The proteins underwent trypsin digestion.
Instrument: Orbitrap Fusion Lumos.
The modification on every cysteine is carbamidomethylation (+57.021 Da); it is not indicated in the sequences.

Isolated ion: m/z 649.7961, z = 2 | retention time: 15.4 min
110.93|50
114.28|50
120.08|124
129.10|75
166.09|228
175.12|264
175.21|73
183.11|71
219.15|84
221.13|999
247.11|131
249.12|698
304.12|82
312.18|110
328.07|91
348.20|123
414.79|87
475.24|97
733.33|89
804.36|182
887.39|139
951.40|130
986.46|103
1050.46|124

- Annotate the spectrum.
  175.12 = y1, 312.18 = y2, 475.24 = y3, 733.33 = y5, 804.36 = y6, 951.40 = y7, 1050.46 = y8, 249.12 = b2, 348.20 = b3, 986.46 = y8-CH4SO, 221.13 = a2, 247.11 = int. VM[+15.9949], 120.08 = imm. F

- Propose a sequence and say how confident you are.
    TFVM[+15.9949]AEEYHR	99%